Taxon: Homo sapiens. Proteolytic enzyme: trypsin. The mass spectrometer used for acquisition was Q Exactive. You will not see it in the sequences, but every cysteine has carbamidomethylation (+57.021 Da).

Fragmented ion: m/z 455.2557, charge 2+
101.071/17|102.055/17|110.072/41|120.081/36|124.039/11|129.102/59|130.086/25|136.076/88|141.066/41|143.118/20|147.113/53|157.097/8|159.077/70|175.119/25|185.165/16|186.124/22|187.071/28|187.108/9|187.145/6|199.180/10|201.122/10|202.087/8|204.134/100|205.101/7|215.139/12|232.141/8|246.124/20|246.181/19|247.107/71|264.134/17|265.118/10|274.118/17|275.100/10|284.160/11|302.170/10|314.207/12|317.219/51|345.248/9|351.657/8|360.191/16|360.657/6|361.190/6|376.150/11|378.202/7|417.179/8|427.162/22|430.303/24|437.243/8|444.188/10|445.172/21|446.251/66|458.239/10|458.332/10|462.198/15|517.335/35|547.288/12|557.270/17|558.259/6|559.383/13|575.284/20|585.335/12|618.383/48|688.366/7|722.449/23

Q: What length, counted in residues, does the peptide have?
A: Residue count: 8.

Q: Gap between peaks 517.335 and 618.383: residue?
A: Observed difference: 101.048. Matching residue: threonine (T). Residue mass: 101.048.

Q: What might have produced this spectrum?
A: QYTSLLGK [confident]

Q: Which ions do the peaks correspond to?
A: a1+ = 101.071, y1-H2O+ = 129.102, y1-NH3+ = 130.086, imm(Y) = 136.076, y1+ = 147.113, y2-H2O+ = 186.124, y2-NH3+ = 187.108, int SL = 201.122, y2+ = 204.134, int YT-H2O = 247.107, a2+ = 264.134, int YT = 265.118, b2-H2O+ = 274.118, b2-NH3+ = 275.100, int TSL-H2O = 284.160, int TSL = 302.170, int SLL = 314.207, y3+ = 317.219, b3-NH3+ = 376.150, y4+ = 430.303, precursor-H2O++ = 446.251, b4-H2O+ = 462.198, y5+ = 517.335, b5-H2O+ = 575.284, y6+ = 618.383, b6-H2O+ = 688.366

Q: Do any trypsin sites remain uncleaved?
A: No site was missed.

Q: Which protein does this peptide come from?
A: Diablo IAP-binding mitochondrial protein (DIABLO, Q9NR28), residues 116 to 123.